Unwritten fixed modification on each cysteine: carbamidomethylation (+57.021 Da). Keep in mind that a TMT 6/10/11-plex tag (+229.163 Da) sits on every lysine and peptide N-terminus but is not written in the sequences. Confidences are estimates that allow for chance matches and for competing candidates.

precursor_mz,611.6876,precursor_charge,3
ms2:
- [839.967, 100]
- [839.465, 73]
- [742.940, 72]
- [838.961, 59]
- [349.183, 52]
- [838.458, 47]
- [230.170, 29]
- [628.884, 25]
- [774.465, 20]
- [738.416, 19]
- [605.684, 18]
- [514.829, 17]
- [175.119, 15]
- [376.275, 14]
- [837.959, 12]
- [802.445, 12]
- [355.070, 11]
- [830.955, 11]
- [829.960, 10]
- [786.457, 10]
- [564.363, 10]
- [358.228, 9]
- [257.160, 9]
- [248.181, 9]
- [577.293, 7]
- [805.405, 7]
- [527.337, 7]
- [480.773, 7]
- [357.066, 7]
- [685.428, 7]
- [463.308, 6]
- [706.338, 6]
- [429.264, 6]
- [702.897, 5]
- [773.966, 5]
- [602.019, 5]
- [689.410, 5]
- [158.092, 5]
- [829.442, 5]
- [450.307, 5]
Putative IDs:
1) QALKEVELDSSR (0.99)
Modifications: only the fixed ones
Chemical formula: C73[13C]8H139N19[15N]2O26
Theoretical neutral mass: 1832.0409 Da
Precursor error: +0.0 ppm
Bond coverage: 10 of 11
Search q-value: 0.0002
Taxon: Chaetomium thermophilum
Fragment matches:
- 158.092: y1-NH3+
- 175.119: y1+
- 230.170: whole tag
- 349.183: y3+
- 358.228: b1+
- 429.264: b2+
- 450.307: b4++
- 514.829: b5++
- 564.363: b6++
- 577.293: y5+
- 605.684: p-H2O+++
- 628.884: b7++
- 685.428: b8++
- 702.897: y10++
- 706.338: y6+
- 738.416: y11++
- 742.940: b9++
- 786.457: b10++
- 805.405: y7+

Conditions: The sample was prepared from Thermochaetoides thermophila. Conditions of this sample: strain: CGMCC 3.17990; material: mycelium; medium: CCM medium; time: 3 days growth; temperature: 30, 50 and 55 °C mixed in one TMT set; fraction: 15. The proteins had been digested by trypsin. Fragmentation was carried out by HCD, with Q Exactive Plus as the instrument.